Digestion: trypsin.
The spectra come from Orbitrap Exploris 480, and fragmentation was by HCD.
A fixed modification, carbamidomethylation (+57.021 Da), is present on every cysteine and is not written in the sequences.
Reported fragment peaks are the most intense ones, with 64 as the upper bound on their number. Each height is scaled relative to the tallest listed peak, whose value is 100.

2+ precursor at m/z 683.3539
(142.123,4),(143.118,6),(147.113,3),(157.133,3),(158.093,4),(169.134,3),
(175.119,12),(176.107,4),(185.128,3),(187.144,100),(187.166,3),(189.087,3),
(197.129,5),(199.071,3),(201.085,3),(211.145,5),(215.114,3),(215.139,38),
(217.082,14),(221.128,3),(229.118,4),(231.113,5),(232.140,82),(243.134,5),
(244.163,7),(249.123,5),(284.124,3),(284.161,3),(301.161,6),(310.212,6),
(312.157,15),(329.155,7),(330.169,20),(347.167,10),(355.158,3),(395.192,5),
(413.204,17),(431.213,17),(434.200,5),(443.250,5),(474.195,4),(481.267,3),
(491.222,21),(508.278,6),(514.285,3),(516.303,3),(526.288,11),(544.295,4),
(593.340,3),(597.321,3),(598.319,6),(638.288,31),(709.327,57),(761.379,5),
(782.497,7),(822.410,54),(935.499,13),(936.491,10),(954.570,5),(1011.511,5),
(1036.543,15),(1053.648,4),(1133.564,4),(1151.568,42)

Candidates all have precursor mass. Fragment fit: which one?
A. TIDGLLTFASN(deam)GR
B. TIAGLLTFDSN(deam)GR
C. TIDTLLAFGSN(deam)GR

It's C: TIDTLLAFGSN(deam)GR.

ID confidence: secure, 99%
Interpreted peaks: 157.133 internal-LA-CO | 158.093 y1-NH3 | 175.119 y1 | 185.128 internal-LA | 187.144 a2 | 189.087 internal-DT-CO | 197.129 b2-H2O | 199.071 internal-DT-H2O | 215.114 y2-NH3 | 215.139 b2 | 217.082 internal-DT | 229.118 internal-ID | 232.140 y2 | 312.157 b3-H2O | 329.155 y3-H2O | 330.169 b3 | 347.167 y3 | 413.204 b4-H2O | 431.213 b4 | 434.200 y4 | 443.250 internal-IDTL | 474.195 y5-NH3 | 491.222 y5 | 516.303 a5 | 526.288 b5-H2O | 544.295 b5 | 638.288 y6 | 709.327 y7 | 822.410 y8 | 935.499 y9 | 1036.543 y10 | 1133.564 y11-H2O | 1151.568 y11